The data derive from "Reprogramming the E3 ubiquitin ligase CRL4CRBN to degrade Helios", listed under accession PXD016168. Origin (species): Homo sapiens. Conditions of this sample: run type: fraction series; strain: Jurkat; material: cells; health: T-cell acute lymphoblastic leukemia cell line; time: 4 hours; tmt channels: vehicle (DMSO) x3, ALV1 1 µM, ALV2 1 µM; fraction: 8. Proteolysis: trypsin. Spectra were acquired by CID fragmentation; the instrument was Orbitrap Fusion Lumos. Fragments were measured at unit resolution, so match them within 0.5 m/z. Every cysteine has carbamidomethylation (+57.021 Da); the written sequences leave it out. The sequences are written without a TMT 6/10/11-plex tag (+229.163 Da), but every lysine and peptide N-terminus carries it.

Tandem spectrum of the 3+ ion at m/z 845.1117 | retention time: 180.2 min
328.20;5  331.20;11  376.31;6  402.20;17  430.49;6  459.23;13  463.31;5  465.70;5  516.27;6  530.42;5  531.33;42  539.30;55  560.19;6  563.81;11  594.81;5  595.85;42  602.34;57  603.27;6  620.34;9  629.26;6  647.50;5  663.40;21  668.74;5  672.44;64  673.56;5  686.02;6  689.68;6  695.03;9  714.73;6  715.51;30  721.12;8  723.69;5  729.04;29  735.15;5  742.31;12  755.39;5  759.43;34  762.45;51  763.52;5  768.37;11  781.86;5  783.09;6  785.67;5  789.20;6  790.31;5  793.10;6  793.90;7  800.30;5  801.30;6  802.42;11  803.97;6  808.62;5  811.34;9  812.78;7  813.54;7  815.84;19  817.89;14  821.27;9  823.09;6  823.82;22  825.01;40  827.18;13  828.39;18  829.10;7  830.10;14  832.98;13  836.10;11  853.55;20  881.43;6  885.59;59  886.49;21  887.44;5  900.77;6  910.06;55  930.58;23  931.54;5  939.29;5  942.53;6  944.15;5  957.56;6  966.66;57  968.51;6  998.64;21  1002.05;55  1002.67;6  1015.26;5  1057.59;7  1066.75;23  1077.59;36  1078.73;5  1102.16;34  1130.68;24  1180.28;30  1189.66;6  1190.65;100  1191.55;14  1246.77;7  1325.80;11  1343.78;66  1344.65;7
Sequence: TQTSDPAM[Oxidation]LPTM[Oxidation]IGLLAEAGVR
Reliability: 0.99
Mods: oxidation on M8 and oxidation on M12
Chemical formula: C105[13C]4H186N27[15N]O36S2
Theoretical neutral mass: 2532.3131 Da
Protein: D-3-phosphoglycerate dehydrogenase (PHGDH, O43175)
Position in protein: 470-491
Taxon: Homo sapiens
Measured neutral mass: 2532.313 Da
Order not fixed by the main ion series: T1-Q2, T3-S4, P6-A7, A19-G20
Fragment ions: 331.20 y3 or b1, 402.20 y4, 459.23 b2, 531.33 y5, 539.30 b8²⁺, 595.85 b9²⁺, 602.34 y6, 603.27 y6 iso1, 647.50 b4, 663.40 y13-H2O²⁺, 672.44 y13²⁺, 695.03 b11²⁺, 715.51 y7, 729.04 y14²⁺, 759.43 b12-H2O²⁺, 762.45 b5, 763.52 b5 iso1, 768.37 b12²⁺, 802.42 y15²⁺, 825.01 b13²⁺, 853.55 b14²⁺, 885.59 y9, 910.06 b15²⁺, 930.58 b7, 931.54 b7 iso1, 944.15 y18²⁺, 966.66 b16²⁺, 998.64 y10, 1002.05 b17²⁺, 1066.75 b18²⁺, 1077.59 b8, 1078.73 b8 iso1, 1102.16 y21²⁺ or b19²⁺, 1130.68 b20²⁺, 1180.28 b21²⁺, 1190.65 b9, 1191.55 b9 iso1, 1246.77 y12, 1325.80 y13-H2O, 1343.78 y13, 1344.65 y13 iso1